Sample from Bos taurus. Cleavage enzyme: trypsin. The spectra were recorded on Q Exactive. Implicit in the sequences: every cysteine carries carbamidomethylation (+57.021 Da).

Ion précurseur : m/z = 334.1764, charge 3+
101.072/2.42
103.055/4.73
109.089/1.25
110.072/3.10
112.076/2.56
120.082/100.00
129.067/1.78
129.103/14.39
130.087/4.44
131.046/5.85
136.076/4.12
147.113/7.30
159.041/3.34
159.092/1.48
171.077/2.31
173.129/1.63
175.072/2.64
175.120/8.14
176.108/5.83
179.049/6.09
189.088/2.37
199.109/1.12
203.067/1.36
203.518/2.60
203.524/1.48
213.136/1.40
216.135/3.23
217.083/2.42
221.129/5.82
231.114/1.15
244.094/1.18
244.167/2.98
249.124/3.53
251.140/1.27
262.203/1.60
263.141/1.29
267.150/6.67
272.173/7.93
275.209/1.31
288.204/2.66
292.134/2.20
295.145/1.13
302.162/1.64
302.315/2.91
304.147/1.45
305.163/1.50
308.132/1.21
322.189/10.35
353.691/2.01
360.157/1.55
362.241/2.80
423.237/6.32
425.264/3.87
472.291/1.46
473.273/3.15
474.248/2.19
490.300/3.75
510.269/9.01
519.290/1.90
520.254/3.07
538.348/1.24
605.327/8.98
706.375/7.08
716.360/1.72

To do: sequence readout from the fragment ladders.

The precursor at m/z 334.1764, charge 3+, has a neutral mass of 999.507 Da.

Reading the y ions from the C-terminus, with water plus a proton (19.018) as the start:
y1 147.113: +128.095 = K
y2 275.209: +128.096 = K
y3 362.241: +87.032 = S
y4 490.300: +128.059 = Q
y5 605.327: +115.027 = D
y6 706.375: +101.048 = T
From the end of the y ladder to the whole peptide (MH+): 294.14 = maybe F + F

From these steps alone: {294.14}TDQSKK.

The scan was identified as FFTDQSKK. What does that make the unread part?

The gap of 294.14 is FF, calculated 294.137.
Its calculated mass is 999.503 Da, and the precursor gives 999.507.

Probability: 0.99
Peak labels: Imm-Q (101.072); Imm-F (120.082); y1-H2O (129.103); y1-NH3 (130.087); y1 (147.113); internal TD-CO (189.088); internal SK (216.135); internal TD (217.083); internal FT-CO (221.129); internal FT-H2O (231.114); internal DQ (244.094); internal FT (249.124); a2 (267.150); y2 (275.209); b2 (295.145); y6++ (353.691); y3 (362.241); y4-H2O (472.291); y4-NH3 (473.273); y4 (490.300); y5 (605.327); y6 (706.375)